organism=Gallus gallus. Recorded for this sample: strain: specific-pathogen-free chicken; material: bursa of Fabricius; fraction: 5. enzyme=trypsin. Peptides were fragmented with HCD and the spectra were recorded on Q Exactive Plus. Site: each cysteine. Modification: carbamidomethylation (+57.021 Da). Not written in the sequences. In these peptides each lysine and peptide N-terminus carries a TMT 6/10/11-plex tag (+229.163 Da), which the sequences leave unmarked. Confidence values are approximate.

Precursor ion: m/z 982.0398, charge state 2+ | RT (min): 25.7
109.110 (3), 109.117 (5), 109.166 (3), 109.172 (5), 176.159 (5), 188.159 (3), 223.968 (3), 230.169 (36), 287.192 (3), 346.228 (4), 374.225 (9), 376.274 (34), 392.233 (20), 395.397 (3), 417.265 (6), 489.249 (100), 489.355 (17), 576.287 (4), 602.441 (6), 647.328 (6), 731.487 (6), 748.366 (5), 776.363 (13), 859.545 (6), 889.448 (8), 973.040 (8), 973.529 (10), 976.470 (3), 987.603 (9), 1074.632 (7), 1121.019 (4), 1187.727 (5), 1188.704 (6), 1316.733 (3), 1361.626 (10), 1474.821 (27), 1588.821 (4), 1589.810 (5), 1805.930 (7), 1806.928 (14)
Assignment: GSN[+0.9840]SAELSGAQELLK (0.99)
Mods: deamidation on N3
Share of listed intensity explained: 77%
Backbone bonds with an ion: 13 of 14
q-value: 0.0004
Protein match: Gelsolin (GSN, O93510)
Location: 605-619
Neutral mass: 1962.065 Da
Assignments:
intact tag	230.169
b1	287.192
a2	346.228
b2	374.225
y1	376.274
b3	489.249
y2	489.355
b4	576.287
y3	602.441
b5	647.328
y4	731.487
a6	748.366
b6	776.363
y5	859.545
b7	889.448
parent-H2O++	973.040
parent-NH3++	973.529
b8	976.470
y7	987.603
y8	1074.632
y9	1187.727
b12	1361.626
y12	1474.821